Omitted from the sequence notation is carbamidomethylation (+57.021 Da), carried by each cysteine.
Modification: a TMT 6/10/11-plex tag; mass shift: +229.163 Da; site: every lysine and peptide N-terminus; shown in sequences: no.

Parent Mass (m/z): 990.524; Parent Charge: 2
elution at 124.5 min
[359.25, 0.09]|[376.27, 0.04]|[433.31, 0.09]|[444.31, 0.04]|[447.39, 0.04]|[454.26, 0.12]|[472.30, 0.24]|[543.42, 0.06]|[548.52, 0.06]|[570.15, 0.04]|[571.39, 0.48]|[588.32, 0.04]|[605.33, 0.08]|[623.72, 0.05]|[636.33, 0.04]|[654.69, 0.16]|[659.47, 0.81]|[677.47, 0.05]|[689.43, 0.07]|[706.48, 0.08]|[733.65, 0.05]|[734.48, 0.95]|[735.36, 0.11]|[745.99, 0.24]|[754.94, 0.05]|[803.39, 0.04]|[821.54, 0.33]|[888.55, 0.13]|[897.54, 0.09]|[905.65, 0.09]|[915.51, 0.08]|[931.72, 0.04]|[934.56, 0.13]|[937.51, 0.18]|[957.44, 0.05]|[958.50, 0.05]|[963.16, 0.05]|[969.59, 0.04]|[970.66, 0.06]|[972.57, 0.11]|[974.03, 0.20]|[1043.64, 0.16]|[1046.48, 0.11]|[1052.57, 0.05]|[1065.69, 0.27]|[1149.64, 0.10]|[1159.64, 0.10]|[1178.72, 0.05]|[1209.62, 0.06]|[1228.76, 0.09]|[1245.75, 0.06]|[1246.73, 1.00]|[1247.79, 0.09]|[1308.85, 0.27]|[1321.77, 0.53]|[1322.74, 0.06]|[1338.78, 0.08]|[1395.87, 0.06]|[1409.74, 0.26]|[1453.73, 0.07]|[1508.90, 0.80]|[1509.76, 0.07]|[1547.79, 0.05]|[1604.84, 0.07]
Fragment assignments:
y1 +K: 376.27
y2 +G: 433.31
y4 +PE: 659.47
y6 +YN[Deamidated]: 937.51
y7 +D: 1052.57
y8 +P: 1149.64
y9 +P: 1246.73
y10 +Y: 1409.74
y11 +V: 1508.90
y11²⁺: 754.94
b1 +E: 359.25
b2 +L: 472.30
b3 +V: 571.39
b4 +Y: 734.48
b7 +PPD: 1043.64
b9 +YN[Deamidated]: 1321.77
b11 +PE: 1547.79
y9-H2O: 1228.76
y11-H2O²⁺: 745.99
b2-H2O: 454.26
a2: 444.31
a3: 543.42
a4: 706.48
a8: 1178.72
b4 iso1: 735.36
y9 iso1: 1247.79
b9 iso1: 1322.74
y11 iso1: 1509.76
Peptide call: ELVYPPDYN[Deamidated]PEGK
Confidence in the match: very strong
Monoisotopic mass: 1979.0294 Da; Share of listed intensity explained: 67%; Bond coverage: 10 of 12; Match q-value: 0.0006; Protein's organism: Homo sapiens; Measured neutral mass: 1979.033 Da; Order not shown by the fragments: Y8-N9, P10-E11

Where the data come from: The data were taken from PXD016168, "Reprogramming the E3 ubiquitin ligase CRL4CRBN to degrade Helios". The sample analysed here came from Homo sapiens. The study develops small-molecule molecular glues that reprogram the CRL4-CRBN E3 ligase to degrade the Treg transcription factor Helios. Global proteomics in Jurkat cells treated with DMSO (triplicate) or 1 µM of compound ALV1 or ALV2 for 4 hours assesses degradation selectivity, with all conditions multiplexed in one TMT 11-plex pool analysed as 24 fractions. Conditions of this sample: run type: fraction series; strain: Jurkat; material: cells; health: T-cell acute lymphoblastic leukemia cell line; time: 4 hours; tmt channels: vehicle (DMSO) x3, ALV1 1 µM, ALV2 1 µM; fraction: 19. Proteolytic enzyme: trypsin. The fragmentation method was CID, and the measurements were made on Orbitrap Fusion Lumos. Fragments were measured at unit resolution, so match them within 0.5 m/z.